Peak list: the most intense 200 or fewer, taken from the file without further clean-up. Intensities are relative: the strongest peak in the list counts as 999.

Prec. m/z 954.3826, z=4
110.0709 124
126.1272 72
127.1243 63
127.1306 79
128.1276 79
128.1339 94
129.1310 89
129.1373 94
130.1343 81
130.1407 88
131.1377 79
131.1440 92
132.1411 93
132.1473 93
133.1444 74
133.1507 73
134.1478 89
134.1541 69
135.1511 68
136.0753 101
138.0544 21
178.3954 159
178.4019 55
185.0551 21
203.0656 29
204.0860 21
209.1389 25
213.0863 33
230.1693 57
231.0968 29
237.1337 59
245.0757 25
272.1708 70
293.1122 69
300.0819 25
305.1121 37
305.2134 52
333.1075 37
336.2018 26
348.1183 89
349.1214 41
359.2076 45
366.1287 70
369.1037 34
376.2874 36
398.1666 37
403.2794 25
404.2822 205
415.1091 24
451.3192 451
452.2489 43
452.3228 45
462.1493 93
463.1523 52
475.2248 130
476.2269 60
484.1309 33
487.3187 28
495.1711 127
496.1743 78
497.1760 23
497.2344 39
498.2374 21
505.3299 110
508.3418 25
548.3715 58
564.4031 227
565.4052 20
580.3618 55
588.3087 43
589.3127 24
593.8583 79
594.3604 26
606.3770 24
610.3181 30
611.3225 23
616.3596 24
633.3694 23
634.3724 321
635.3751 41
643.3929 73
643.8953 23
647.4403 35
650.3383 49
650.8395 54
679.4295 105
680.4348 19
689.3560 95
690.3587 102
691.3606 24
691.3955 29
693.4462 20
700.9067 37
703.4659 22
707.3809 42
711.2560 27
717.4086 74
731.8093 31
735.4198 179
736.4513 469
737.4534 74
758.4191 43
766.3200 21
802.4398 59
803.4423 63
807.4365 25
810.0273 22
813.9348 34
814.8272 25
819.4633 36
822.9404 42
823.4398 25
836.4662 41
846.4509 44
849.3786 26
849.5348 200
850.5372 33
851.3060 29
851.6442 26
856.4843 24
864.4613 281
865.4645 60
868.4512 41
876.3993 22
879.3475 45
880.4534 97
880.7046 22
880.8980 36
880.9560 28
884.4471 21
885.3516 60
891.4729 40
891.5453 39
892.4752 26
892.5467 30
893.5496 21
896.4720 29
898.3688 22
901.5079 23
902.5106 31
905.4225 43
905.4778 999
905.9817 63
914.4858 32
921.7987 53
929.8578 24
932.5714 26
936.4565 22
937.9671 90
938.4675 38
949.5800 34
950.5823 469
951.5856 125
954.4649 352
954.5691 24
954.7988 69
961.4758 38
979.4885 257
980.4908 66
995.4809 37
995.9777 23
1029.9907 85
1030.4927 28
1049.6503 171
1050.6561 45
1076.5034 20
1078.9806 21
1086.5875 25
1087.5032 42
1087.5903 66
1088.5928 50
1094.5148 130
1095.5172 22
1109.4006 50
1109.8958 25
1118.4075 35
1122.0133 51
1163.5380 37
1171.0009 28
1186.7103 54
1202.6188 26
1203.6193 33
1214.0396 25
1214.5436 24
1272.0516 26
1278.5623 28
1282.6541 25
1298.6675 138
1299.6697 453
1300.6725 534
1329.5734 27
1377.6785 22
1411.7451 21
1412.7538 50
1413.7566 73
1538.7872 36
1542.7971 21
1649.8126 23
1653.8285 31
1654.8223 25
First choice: [+304.2071]-VTETEDDS[+79.9663]DS[+79.9663]DS[+79.9663]DDDEDDVHVTIGDIK[+304.2071] (0.95)
PTMs: a TMTpro tag on the N-terminus, phosphorylation on S8, phosphorylation on S10, phosphorylation on S12 and a TMTpro tag on K27
Chemical formula: C133[13C]14H233N32[15N]4O75P3
Calculated mass: 3813.5089 Da
Explained intensity: 51%
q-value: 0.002
Protein: Pre-mRNA 3'-end-processing factor FIP1 (FIP1L1, Q6UN15)
Protein positions: 78-104
Organism: Homo sapiens
Neutral mass: 3813.501 Da
Annotation: 451.3192 y1 | 564.4031 y2 | 679.4295 y3 | 736.4513 y4 | 849.5348 y5 | 950.5823 y6 | 1049.6503 y7 | 1186.7103 y8 | 593.8583 y8^2 | 643.3929 y9^2 | 700.9067 y10^2 | 758.4191 y11^2 | 822.9404 y12^2 | 880.4534 y13^2 | 937.9671 y14^2 | 995.4809 y15^2 | 1078.9806 y16^2 | 404.2822 b1 | 505.3299 b2 | 634.3724 b3 | 735.4198 b4 | 864.4613 b5 | 979.4885 b6 | 1094.5148 b7 | 932.5714 y6-18 | 813.9348 y12-18^2 | 1029.9907 y16-98^2 | 1087.5032 y17-98^2 | 1171.0009 y18-98^2 | 487.3187 b2-18 | 616.3596 b3-18 | 717.4086 b4-18 | 846.4509 b5-18 | 961.4758 b6-18 | 1076.5034 b7-18 | 1163.5380 b8-98 | 1278.5623 b9-98 | 376.2874 a1 | 606.3770 a3 | 836.4662 a5 | 209.1389 int(VH-28) | 213.0863 int(TE-18) | 231.0968 int(TE) | 237.1337 int(VH) | 245.0757 int(ED) | 336.2018 int(VHV) | 110.0709 imm. H | 305.2134 cleaved tag | 126.1272 reporter | 127.1243 reporter | 127.1306 reporter | 128.1276 reporter | 128.1339 reporter | 129.1310 reporter | 129.1373 reporter | 130.1343 reporter | 130.1407 reporter | 131.1377 reporter | 131.1440 reporter | 132.1411 reporter | 132.1473 reporter | 133.1444 reporter | 133.1507 reporter | 134.1478 reporter | 134.1541 reporter | 135.1511 reporter | 452.3228 y1 M+1 | 565.4052 y2 M+1 | 594.3604 y8^2 M+1 | 635.3751 b3 M+1 | 643.8953 y9^2 M+1 | 680.4348 y3 M+1 | 737.4534 y4 M+1 | 823.4398 y12^2 M+1 | 850.5372 y5 M+1 | 865.4645 b5 M+1 | 880.9560 y13^2 M+1 | 938.4675 y14^2 M+1 | 951.5856 y6 M+1 | 980.4908 b6 M+1 | 995.9777 y15^2 M+1 | 1030.4927 y16-98^2 M+1 | 1050.6561 y7 M+1 | 1095.5172 b7 M+1

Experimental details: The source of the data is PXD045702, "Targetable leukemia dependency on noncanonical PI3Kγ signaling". Origin (species): Homo sapiens. Protein digestion was performed with trypsin. Spectra were recorded on Orbitrap Fusion Lumos using HCD fragmentation.